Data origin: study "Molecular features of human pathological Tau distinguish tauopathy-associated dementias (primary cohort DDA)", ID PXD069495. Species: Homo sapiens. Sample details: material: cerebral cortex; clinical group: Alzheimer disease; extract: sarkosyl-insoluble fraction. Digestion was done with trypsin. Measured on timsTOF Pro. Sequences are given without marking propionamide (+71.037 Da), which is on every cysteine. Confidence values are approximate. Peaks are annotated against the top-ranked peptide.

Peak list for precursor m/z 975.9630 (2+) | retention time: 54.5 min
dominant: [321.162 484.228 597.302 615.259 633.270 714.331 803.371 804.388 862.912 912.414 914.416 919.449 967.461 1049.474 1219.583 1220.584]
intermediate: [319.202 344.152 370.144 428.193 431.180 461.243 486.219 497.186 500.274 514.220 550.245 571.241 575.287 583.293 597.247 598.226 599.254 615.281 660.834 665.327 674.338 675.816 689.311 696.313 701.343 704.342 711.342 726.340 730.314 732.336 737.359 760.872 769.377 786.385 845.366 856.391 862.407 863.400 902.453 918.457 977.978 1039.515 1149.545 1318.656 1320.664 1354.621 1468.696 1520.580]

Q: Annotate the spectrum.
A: y2 +CK 321.162, y3 +Y 484.228, y4 +I 597.302, y5 +E 726.340, y7 +GE 912.414, y8 +H 1049.474, y10 +AV 1219.583, y11 +V 1318.656, y13++ +TT 760.872, y14++ +S 804.388, y16++ +LD 918.457, b4 431.180, b6 +TT 633.270, b7 +V 732.336, b8 +A 803.371, b9 +V 902.453, b10 +H 1039.515, b13 +GEE 1354.621, y12-H2O++ 701.343, b5-H2O 514.220, b6-H2O 615.259, b7-H2O 714.331, parent-NH3++ 967.461, y10 M+1 1220.584

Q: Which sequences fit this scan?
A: N(+0.98)LDSTTVAVHGEEIYCK (98%)

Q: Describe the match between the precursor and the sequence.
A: With a calculated m/z of 975.9593, the error comes to +3.8 ppm.